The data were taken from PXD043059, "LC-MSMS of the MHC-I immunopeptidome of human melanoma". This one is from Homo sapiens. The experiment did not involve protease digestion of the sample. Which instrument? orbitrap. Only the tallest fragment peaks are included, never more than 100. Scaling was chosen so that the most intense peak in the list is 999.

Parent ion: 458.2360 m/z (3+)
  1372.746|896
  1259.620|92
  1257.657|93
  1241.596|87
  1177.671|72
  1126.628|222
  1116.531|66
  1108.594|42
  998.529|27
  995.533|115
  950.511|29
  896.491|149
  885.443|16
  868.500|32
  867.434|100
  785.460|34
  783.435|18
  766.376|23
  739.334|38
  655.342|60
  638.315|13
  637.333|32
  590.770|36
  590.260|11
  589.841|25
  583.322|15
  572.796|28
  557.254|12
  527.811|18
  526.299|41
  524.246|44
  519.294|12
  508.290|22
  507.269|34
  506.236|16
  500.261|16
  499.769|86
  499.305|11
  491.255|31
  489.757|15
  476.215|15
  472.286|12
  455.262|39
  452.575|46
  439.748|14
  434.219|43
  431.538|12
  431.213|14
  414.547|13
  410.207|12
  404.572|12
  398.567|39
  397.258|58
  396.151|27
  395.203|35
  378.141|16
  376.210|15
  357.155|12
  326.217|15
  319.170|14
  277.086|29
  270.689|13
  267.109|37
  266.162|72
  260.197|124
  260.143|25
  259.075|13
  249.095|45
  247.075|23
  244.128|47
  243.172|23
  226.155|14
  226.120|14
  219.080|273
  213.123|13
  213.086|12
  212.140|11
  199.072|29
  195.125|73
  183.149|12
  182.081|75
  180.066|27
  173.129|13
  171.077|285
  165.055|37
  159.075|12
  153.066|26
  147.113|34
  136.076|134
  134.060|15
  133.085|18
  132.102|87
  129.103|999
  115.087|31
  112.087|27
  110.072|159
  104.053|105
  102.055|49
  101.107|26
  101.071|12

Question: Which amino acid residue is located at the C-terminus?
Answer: It is leucine or isoleucine (L/I).

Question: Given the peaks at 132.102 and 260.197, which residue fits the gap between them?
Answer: It works out to 128.095, which fits lysine (K) (residue mass 128.095).

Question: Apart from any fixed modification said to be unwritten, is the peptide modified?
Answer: No modification to report.

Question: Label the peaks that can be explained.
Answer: 132.10 -> y1 +L | 260.20 -> y2 +K | 397.26 -> y3 +H | 526.30 -> y4 +E | 655.34 -> y5 +E | 783.44 -> y6 +K | 998.53 -> y8 +TN | 499.77 -> y8 2+ | 1126.63 -> y9 +K | 376.21 -> y9 3+ | 1257.66 -> y10 +M | 247.08 -> b2 +DM | 476.22 -> b4 +KT | 590.26 -> b5 +N | 557.25 -> b9 2+ | 1241.60 -> b10 +K | 243.17 -> y2-NH3 | 508.29 -> y4-H2O | 637.33 -> y5-H2O | 638.32 -> y5-NH3 | 319.17 -> y5-H2O 2+ | 491.26 -> y8-NH3 2+ | 357.16 -> b3-H2O | 219.08 -> a2 | 378.14 -> internal EEH-H2O | 395.20 -> internal EHK | 396.15 -> internal EEH | 472.29 -> internal KTNK | 524.25 -> internal KEEH | 101.11 -> Imm-K | 102.06 -> Imm-E | 104.05 -> Imm-M | 110.07 -> Imm-H

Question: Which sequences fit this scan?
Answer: DMKTNKEEHKL
Confidence in the match: 0.99